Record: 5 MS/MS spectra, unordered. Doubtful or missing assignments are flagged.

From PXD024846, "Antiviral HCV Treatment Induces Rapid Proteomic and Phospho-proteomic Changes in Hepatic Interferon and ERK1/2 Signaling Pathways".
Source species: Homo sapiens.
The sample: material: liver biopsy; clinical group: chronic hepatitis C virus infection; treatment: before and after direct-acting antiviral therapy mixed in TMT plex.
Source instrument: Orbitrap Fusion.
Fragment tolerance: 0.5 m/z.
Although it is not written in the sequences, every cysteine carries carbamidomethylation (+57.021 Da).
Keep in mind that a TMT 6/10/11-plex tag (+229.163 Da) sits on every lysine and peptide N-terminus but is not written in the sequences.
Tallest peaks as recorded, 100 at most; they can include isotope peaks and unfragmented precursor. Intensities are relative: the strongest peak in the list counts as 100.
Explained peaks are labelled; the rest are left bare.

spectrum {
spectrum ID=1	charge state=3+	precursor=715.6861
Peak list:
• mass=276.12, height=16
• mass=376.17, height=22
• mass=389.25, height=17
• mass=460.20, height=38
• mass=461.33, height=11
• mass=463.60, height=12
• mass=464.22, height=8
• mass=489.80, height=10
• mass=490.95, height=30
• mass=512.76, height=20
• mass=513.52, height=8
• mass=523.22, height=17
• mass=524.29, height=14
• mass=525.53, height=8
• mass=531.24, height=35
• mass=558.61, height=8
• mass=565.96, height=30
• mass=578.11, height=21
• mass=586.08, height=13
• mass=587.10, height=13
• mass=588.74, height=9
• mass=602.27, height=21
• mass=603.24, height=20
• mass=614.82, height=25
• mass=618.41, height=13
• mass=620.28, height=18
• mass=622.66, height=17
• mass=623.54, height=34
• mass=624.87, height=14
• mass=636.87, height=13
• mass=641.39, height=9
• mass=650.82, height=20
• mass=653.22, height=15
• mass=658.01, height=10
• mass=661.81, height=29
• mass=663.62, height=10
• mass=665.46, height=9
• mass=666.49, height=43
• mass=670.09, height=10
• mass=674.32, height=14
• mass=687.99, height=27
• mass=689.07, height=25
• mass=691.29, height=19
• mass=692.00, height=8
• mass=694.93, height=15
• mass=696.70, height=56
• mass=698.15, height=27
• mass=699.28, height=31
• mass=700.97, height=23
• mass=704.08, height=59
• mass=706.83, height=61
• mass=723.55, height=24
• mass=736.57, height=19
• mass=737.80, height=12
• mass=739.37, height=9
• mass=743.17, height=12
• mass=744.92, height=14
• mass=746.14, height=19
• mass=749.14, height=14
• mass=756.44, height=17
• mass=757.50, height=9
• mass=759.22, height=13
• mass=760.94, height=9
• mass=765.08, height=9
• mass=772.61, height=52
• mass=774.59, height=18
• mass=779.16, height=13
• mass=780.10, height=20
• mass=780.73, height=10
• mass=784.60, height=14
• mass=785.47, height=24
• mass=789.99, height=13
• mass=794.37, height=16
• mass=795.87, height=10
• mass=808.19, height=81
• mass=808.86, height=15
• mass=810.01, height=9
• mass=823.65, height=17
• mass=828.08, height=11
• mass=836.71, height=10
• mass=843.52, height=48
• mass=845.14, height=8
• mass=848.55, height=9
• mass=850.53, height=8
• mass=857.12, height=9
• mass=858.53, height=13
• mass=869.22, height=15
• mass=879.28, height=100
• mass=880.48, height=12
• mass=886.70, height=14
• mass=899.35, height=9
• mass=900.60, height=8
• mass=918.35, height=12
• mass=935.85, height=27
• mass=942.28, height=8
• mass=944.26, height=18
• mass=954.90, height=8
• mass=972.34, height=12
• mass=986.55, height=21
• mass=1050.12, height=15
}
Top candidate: no confident match

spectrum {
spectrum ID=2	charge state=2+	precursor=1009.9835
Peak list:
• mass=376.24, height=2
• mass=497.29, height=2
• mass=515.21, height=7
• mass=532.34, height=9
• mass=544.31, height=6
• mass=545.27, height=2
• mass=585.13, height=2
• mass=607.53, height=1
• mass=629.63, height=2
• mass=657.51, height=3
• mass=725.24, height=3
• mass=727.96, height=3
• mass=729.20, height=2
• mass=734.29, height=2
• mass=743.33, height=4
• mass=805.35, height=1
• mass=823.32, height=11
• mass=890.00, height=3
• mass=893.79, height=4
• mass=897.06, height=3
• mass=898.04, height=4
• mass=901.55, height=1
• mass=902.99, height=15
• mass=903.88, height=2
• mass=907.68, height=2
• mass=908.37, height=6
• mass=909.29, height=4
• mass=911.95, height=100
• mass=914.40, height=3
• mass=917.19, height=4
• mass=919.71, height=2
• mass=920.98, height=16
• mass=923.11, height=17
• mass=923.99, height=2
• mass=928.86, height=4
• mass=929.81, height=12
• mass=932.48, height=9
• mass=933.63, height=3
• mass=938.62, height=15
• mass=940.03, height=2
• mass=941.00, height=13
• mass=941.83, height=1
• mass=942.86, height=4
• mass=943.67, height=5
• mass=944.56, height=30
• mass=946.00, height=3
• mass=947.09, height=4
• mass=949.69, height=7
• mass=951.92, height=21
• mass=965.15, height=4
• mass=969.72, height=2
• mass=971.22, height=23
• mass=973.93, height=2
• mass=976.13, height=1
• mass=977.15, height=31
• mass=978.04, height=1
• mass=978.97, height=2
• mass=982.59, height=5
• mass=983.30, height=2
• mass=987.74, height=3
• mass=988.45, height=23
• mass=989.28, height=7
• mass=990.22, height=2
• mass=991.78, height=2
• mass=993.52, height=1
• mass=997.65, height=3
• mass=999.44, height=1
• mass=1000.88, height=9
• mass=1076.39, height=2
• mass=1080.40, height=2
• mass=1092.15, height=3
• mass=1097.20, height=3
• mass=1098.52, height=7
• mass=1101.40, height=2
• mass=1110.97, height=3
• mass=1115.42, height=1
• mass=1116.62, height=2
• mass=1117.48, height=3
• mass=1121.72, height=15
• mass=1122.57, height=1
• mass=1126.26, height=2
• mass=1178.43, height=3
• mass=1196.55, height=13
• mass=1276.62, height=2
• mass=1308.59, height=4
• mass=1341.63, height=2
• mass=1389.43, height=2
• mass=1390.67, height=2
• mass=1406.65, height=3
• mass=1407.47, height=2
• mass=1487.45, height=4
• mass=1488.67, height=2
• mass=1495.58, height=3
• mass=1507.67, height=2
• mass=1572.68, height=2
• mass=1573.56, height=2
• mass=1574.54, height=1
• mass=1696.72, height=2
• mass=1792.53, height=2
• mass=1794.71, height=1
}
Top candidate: no confident match

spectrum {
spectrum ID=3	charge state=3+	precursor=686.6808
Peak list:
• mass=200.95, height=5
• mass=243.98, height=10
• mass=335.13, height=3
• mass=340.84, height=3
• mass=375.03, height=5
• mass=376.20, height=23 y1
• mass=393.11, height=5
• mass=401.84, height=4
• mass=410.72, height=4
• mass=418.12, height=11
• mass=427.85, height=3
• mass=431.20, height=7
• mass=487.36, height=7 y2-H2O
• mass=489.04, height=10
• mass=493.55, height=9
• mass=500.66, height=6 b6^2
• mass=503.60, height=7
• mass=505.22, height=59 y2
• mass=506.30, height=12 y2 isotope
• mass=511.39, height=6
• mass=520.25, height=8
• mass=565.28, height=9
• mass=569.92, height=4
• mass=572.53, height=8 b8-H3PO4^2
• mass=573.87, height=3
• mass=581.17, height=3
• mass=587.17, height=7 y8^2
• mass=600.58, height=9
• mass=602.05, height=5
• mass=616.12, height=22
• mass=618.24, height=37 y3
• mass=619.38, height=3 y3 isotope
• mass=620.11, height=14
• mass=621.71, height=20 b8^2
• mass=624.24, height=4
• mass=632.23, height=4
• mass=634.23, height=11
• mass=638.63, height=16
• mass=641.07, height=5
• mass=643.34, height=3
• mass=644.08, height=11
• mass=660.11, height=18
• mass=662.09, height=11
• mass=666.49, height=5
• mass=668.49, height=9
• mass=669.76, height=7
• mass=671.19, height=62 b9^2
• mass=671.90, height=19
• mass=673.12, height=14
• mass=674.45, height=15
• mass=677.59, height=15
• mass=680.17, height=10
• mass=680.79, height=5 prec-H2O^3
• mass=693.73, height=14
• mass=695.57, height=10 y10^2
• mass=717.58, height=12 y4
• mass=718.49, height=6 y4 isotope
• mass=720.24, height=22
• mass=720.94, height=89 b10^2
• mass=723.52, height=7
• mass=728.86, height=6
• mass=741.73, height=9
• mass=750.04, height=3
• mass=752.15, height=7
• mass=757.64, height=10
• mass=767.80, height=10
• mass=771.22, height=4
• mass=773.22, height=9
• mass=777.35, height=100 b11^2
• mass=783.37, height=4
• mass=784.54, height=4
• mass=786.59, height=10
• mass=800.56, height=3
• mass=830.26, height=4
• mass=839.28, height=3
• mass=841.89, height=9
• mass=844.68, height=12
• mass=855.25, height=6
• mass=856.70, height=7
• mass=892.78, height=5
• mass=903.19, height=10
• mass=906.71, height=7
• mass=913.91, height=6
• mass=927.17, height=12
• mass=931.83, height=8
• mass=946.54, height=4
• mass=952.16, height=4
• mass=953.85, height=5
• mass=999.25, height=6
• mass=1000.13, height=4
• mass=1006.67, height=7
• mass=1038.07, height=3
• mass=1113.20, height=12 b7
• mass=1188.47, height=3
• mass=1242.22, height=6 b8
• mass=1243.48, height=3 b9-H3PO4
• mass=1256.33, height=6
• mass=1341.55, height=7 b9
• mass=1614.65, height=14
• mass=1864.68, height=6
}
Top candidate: EET[+79.9663]DTDLEVVLEK (85%); else EETDT[+79.9663]DLEVVLEK (10%)
The doubt is over which residue is modified.
PTMs: phosphorylation on T3
Molecular formula: C80[13C]8H147N16[15N]2O35P
Calculated monoisotopic mass: 2057.0223 Da
Mass error: -0.8 ppm
Explained intensity: 44%
Cleavages seen: 9 of 12
Stretches of unproven order: E1-T3, D4-T5

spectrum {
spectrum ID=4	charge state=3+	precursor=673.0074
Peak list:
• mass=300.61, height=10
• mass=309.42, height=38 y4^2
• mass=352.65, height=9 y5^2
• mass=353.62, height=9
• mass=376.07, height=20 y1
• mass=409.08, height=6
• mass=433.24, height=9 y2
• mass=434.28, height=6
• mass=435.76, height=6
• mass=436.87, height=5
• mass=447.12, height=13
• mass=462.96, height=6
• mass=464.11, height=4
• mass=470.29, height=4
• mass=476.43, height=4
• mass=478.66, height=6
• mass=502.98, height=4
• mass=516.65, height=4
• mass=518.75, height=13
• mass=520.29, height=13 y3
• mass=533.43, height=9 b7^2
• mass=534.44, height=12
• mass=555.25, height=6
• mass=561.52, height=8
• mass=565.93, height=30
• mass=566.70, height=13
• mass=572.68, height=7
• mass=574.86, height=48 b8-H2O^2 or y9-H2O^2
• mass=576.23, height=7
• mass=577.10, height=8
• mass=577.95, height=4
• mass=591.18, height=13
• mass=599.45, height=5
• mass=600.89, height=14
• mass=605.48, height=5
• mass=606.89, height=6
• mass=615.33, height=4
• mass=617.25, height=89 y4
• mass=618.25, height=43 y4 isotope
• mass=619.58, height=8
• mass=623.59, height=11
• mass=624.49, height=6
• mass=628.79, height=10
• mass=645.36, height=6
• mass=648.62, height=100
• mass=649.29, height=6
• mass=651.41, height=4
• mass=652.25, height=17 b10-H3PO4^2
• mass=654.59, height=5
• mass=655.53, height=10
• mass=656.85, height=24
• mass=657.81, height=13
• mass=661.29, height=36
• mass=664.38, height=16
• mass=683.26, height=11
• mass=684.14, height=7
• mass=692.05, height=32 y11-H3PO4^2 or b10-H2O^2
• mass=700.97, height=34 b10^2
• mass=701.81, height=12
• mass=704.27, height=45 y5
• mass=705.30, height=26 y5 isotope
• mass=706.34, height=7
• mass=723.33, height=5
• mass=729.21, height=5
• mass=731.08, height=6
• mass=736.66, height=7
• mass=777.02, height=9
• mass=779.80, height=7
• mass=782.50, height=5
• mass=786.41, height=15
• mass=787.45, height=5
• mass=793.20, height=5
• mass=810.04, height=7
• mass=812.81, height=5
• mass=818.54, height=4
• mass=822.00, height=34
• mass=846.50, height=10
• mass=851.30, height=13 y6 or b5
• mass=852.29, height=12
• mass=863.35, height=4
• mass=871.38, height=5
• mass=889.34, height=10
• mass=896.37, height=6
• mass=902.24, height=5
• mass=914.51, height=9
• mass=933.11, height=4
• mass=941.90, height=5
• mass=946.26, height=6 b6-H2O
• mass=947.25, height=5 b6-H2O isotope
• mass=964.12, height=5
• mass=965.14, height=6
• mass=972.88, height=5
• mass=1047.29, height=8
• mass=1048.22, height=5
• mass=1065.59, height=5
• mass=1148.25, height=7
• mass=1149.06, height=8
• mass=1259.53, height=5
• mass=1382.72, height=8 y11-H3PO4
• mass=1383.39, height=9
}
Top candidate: GYSFS[+79.9663]LTTFSPSGK (65%); else GYSFSLT[+79.9663]TFSPSGK (20%)
The doubt is over which residue is modified.

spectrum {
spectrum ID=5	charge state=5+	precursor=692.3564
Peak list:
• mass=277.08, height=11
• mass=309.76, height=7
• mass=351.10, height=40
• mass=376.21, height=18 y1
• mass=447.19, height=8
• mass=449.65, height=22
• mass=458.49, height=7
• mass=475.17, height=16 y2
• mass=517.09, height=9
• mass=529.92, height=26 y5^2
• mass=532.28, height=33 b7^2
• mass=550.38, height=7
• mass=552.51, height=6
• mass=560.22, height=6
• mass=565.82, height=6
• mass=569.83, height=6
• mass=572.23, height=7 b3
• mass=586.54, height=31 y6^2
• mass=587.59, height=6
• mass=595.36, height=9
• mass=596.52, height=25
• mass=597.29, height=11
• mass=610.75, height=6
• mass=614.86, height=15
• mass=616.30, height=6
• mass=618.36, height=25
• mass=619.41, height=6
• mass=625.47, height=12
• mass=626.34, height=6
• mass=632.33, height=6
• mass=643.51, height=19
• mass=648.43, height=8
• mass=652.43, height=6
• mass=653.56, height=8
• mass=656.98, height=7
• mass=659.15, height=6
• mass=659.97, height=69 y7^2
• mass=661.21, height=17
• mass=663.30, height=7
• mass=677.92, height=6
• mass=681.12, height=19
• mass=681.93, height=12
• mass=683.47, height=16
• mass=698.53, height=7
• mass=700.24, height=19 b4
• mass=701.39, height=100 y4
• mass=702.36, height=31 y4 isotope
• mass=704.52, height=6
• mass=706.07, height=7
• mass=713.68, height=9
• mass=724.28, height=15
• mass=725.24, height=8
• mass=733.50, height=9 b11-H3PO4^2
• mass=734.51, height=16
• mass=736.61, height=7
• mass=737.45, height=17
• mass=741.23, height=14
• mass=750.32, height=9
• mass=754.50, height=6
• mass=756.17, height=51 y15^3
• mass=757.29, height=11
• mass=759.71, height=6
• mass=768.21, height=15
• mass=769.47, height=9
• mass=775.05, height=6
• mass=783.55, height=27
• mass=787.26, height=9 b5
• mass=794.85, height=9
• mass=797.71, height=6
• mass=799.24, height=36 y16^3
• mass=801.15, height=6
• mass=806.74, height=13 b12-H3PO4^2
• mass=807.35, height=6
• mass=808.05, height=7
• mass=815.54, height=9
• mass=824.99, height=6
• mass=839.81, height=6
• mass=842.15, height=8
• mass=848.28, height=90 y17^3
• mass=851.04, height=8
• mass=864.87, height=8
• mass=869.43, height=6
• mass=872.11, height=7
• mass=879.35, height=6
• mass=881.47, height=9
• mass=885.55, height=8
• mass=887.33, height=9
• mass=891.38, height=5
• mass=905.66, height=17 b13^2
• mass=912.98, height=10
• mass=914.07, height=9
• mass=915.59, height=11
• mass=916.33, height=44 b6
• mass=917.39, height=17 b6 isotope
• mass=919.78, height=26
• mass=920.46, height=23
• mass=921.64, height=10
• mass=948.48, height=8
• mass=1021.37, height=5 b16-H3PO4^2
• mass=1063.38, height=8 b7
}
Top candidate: NIDQSEFEGFS[+79.9663]FVNSEFLKPEVK (95%)
PTMs: phosphorylation on S11
Molecular formula: C147[13C]12H241N31[15N]3O49P
Calculated monoisotopic mass: 3456.7463 Da
Mass error: -0.2 ppm
Explained intensity: 44%
Cleavages seen: 13 of 22
Stretches of unproven order: N1-D3, G9-V13, N14-E16, P20-E21